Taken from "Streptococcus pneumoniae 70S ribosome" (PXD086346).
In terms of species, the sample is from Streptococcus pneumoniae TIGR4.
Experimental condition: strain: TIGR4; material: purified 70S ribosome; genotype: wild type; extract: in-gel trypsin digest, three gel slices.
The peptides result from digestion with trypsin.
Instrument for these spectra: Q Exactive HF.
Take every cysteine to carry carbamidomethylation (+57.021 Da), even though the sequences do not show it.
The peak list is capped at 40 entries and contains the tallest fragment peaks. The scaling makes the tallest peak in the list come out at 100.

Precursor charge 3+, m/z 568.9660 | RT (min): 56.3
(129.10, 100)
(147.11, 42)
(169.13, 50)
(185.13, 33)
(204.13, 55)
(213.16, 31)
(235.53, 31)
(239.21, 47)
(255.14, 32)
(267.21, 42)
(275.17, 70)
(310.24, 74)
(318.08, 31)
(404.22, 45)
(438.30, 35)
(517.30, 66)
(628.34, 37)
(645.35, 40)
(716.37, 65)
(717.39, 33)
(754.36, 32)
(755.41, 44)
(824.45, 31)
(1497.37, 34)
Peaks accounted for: 129.10: y1-H2O; 147.11: y1; 204.13: y2; 275.17: y3; 438.30: b4; 517.30: y5; 628.34: y6-NH3; 645.35: y6; 755.41: b7; 824.45: b8-H2O
Interpretation: KPVITESSM(ox)AQLEAGK
Assignment confidence: 90%
Not ruled out: none
Calculated mass: 1703.8764 Da | Mass error: -0.1 ppm | Share of listed intensity explained: 47% | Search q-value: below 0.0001 | Protein match: Large ribosomal subunit protein uL23 (rplW, Q97SV3) | Neutral mass: 1703.876 Da | Residues whose order the peaks leave open: K1-I4, T5-S7, S8-A10, L12-E13